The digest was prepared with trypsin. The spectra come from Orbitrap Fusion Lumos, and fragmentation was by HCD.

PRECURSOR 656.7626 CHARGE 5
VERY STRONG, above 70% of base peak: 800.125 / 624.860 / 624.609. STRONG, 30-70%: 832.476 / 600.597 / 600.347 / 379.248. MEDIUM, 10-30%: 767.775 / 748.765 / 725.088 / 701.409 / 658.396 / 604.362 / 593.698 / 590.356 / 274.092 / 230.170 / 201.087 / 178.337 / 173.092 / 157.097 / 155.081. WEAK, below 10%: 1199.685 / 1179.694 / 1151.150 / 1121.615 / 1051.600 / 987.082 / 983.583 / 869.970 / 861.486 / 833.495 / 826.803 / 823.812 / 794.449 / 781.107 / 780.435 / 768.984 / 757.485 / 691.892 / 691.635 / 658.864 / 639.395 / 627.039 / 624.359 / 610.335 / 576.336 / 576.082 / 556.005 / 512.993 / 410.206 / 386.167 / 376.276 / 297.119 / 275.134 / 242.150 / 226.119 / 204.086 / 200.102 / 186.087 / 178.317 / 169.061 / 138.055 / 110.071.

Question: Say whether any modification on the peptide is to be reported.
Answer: Yes. Reportable: a TMT 6/10/11-plex tag on K19 and a TMT 6/10/11-plex tag on K27.

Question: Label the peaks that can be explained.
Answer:
| m/z | ion |
|---|---|
| 376.276 | y1 |
| 757.485 | y4 |
| 379.248 | y4^2+ |
| 983.583 | y6 |
| 1179.694 | y8 |
| 590.356 | y8^2+ |
| 768.984 | y9^2+ |
| 512.993 | y9^3+ |
| 556.005 | y10^3+ |
| 593.698 | y11^3+ |
| 639.395 | y12^3+ |
| 987.082 | y13^2+ |
| 658.396 | y13^3+ |
| 1051.600 | y14^2+ |
| 701.409 | y14^3+ |
| 725.088 | y15^3+ |
| 748.765 | y16^3+ |
| 1151.150 | y17^2+ |
| 767.775 | y17^3+ |
| 1199.685 | y18^2+ |
| 800.125 | y18^3+ |
| 832.476 | y19^3+ |
| 861.486 | y20^3+ |
| 201.087 | b2 |
| 386.167 | b4 |
| 173.092 | a2 |
| 155.081 | internal-PG |
| 186.087 | internal-GQ |
| 200.102 | internal-QA |
| 226.119 | internal-PQ |
| 242.150 | internal-QL |
| 110.071 | Imm-H |
| 230.170 | cleaved tag |

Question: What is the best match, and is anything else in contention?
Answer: AEGQLQASPPGAAEGHLEK[+229.1629]PVPEPQRK[+229.1629] - 0.99

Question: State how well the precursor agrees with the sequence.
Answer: From the calculated m/z, 656.7628, an error of -0.3 ppm follows.